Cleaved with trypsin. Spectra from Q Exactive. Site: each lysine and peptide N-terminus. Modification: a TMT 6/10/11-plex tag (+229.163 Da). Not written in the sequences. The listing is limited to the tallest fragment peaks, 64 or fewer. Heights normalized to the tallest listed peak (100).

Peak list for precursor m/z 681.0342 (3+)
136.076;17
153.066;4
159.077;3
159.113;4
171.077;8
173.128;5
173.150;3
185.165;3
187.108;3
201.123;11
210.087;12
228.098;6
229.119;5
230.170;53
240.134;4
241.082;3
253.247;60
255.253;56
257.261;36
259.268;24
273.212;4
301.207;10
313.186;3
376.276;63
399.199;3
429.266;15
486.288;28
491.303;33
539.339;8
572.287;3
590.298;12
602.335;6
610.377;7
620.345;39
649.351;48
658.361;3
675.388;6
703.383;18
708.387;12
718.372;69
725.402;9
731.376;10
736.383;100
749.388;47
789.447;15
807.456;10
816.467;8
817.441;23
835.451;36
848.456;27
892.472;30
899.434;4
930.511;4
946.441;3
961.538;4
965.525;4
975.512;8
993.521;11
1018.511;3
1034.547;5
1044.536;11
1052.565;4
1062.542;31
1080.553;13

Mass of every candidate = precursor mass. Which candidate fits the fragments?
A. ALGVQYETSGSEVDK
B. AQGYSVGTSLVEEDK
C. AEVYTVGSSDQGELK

The answer is AQGYSVGTSLVEEDK, option B.

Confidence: very high, 99%
Fragment matches: 136.076 immonium Y, 159.077 internal GT, 159.113 internal SV-CO, 173.128 internal SL-CO, 187.108 internal SV, 201.123 internal SL, 229.119 internal VE, 230.170 tag ion, 273.212 a1+, 301.207 b1+, 376.276 y1+, 429.266 b2+, 486.288 b3+, 491.303 y2+, 602.335 y3-H2O+, 620.345 y3+, 649.351 b4+, 708.387 a5+, 718.372 b5-H2O+, 731.376 y4-H2O+, 736.383 b5+, 749.388 y4+, 807.456 a6+, 817.441 b6-H2O+, 835.451 b6+, 848.456 y5+, 892.472 b7+, 961.538 y6+, 965.525 a8+, 975.512 b8-H2O+, 993.521 b8+, 1052.565 a9+, 1062.542 b9-H2O+, 1080.553 b9+